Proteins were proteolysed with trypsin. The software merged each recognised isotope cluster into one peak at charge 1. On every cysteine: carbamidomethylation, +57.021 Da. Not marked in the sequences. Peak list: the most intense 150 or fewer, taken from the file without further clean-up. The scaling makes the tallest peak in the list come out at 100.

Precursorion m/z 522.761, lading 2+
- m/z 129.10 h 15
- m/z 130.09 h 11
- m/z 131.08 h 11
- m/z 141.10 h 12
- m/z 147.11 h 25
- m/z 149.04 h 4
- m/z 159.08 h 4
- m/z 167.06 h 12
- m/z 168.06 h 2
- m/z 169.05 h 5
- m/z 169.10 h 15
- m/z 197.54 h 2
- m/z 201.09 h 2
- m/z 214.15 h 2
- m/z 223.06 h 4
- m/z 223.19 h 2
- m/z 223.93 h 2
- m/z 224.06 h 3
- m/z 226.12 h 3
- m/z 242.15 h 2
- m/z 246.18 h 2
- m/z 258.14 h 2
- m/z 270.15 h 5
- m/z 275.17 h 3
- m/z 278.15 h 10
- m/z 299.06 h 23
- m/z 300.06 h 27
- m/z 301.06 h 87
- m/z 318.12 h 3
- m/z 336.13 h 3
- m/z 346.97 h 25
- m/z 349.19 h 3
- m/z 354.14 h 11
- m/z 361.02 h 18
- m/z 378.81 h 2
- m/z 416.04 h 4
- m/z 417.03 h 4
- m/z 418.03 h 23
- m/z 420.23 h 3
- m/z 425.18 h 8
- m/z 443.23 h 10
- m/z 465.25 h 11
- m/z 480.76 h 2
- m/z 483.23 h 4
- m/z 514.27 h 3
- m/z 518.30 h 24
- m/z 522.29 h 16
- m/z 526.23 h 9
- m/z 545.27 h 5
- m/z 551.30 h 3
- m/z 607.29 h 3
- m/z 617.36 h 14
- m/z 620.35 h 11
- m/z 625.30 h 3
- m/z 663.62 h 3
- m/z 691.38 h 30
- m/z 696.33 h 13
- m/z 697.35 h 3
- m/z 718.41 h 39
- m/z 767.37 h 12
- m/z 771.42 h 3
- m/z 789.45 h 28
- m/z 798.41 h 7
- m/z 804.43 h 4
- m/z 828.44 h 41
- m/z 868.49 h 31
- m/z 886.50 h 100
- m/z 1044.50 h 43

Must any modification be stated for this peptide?
No, nothing to report.

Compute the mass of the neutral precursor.
1043.507 Da, obtained as 2 × (m/z − 1.00728).

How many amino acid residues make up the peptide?
Peptide length = 10 residues.

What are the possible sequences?
DTHATVAAMK (0.99)

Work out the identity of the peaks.
- y1-H2O, 129.10
- y1-NH3, 130.09
- y1, 147.11
- VAA internal, 242.15
- y2, 278.15
- b3-H2O, 336.13
- y3, 349.19
- b3, 354.14
- y4, 420.23
- b4, 425.18
- y9(2+), 465.25
- b5, 526.23
- b6-H2O, 607.29
- y6, 620.35
- y7, 691.38
- b7, 696.33
- b8, 767.37
- y8, 828.44